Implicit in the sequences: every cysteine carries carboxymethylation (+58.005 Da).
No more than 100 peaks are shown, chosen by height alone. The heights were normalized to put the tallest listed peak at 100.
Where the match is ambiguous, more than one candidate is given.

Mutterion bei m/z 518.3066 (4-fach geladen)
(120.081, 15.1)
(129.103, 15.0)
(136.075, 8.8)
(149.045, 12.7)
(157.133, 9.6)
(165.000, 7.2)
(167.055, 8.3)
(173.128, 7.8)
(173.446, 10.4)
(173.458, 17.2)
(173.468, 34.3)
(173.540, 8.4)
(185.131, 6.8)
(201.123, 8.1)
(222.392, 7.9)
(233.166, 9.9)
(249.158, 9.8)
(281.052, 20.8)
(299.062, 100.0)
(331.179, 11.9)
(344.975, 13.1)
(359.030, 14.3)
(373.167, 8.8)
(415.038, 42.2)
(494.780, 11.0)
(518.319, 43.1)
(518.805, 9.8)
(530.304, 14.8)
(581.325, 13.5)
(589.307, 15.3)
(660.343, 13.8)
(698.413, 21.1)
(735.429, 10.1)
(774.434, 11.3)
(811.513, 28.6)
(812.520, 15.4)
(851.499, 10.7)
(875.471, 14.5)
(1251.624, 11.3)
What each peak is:
* 185.13 = b3++
* 494.78 = y9++
* 530.30 = y10++
* 589.31 = y5
* 660.34 = y6
* 698.41 = b6
* 811.51 = b7
* 812.52 = b7 isotope
* 875.47 = y8
Match: IRVESLLVTAISKASAQQR
Confidence: strong, 90%
Modifications: none
Formula: C89H160N28O28
Theoretical neutral mass: 2069.1957 Da
Precursor mass error: +0.8 ppm
Share of listed intensity explained: 22%
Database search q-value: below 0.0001
From protein: ATP-dependent RNA helicase DHX15 (DHX15, O43143)
Residues: 451-469
Measured neutral mass: 2069.197 Da
Order not fixed by the main ion series: I1-V3, E4-L6, V8-T9, S12-K13, S15-R19

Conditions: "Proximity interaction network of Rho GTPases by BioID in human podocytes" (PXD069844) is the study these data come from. Taxon: Homo sapiens. Experimental condition: material: immortalized podocytes, streptavidin pulldown. Protease used: trypsin. The mass spectrometer used for acquisition was Orbitrap Fusion.